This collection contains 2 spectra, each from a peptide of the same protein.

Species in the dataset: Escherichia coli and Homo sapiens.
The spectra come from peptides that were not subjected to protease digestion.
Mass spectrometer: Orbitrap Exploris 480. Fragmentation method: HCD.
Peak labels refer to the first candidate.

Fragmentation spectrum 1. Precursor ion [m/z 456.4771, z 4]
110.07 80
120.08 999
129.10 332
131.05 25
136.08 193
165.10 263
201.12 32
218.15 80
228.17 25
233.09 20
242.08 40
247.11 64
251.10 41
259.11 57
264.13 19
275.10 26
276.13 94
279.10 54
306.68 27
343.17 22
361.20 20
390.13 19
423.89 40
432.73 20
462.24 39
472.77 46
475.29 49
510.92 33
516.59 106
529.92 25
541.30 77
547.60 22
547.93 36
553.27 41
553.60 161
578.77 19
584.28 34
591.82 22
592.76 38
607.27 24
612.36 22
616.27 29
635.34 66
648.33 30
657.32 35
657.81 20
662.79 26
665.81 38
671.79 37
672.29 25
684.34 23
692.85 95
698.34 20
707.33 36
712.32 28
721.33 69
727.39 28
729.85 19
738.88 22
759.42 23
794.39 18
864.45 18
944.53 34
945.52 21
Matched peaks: 218.15 y2 +KA, 475.29 y5 +GTV, 306.68 y6^2 +H, 759.42 y7 +F, 944.53 y9 +GK, 472.77 y9^2, 541.30 y10^2 +H, 361.20 y10^3, 591.82 y11^2 +T, 635.34 y12^2 +S, 423.89 y12^3, 692.85 y13^2 +D, 462.24 y13^3, 516.59 y14^3 +Y, 276.13 b2 +FQ, 201.12 y2-17, 684.34 y13-17^2, 259.11 b2-17, 228.17 internal VK, 251.10 internal YD-28, 279.10 internal YD, 110.07 immonium H, 120.08 immonium F, 136.08 immonium Y
Suggested sequence: FQYDSTHGKFHGTVKA (high, 99%)

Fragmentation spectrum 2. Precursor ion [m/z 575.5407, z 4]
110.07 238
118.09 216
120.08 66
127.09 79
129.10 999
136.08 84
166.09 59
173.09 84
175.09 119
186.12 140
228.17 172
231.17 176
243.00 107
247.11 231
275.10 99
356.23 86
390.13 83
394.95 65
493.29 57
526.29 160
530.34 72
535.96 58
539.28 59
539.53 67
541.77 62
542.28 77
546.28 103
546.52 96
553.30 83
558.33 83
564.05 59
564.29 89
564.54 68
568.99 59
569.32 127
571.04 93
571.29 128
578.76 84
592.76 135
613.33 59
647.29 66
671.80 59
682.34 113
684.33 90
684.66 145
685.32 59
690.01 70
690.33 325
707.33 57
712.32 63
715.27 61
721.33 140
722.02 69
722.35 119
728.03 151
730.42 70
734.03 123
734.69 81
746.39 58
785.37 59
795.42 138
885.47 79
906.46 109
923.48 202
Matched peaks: 118.09 y1 +V, 231.17 y2 +L, 530.34 y5 +NGK, 730.42 y7 +AE, 558.33 y11^2, 275.10 b2 +(pyro)-QY, 390.13 b3 +D, 715.27 b6 +STH, 592.76 b10^2, 671.80 b12^2 +GT, 721.33 b13^2 +V, 785.37 b14^2 +K, 690.33 b19^3, 728.03 b20^3 +L, 712.32 b13-18^2, 247.11 a2, 571.04 prec-18^4, 571.29 prec-17^4, 110.07 immonium H, 120.08 immonium F, 136.08 immonium Y
Suggested sequence: (pyro)-QYDSTHGKFHGTVKAENGKLV (high, 99%)

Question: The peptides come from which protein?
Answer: Glyceraldehyde-3-phosphate dehydrogenase (GAPDH, P04406, Homo sapiens).

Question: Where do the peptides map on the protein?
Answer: FQYDSTHGKFHGTVKA (47-62), QYDSTHGKFHGTVKAENGKLV (48-68).

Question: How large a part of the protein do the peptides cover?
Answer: Together they cover 22 out of 335 residues (7%).